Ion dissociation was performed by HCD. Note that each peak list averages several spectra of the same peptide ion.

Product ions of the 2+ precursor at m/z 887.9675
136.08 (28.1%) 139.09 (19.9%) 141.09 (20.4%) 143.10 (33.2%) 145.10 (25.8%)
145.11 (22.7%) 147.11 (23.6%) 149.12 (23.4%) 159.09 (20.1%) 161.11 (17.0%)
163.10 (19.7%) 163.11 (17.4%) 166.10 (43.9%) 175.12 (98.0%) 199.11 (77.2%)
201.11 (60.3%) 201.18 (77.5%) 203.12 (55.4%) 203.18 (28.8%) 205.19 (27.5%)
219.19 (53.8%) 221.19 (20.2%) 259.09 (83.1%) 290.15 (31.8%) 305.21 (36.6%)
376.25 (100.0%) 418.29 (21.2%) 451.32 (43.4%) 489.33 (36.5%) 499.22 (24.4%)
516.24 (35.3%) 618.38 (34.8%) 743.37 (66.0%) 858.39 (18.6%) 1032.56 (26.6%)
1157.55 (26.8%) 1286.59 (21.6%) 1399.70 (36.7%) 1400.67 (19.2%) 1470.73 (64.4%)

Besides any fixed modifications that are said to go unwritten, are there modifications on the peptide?
Yes, this peptide carries an iTRAQ 8-plex tag on the N-terminus.

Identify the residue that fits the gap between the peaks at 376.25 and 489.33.
The spacing comes out at 113.08. That corresponds to leucine or isoleucine (L/I), residue mass 113.08.

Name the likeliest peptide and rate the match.
[iTRAQ8plex]-ALEWLDVQPEDR - high, 99%

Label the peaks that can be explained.
376.25 b1
175.12 y1
743.37 y6
1399.70 y11
305.21 intact tag
489.33 b2
516.24 y4
618.38 b3
290.15 y2
1157.55 y9
1032.56 b6
499.22 y4-NH3
1286.59 y10
159.09 Imm-W
858.39 y7

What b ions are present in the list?
b1, b2, b3 and b6.

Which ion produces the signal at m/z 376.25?
The peak at m/z 376.25 is the ion b1, which here means the first residue (A), charge 1+.

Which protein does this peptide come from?
23S rRNA (uracil(1939)-C(5))-methyltransferase RlmD (rlmD, P55135), residues 278 to 289.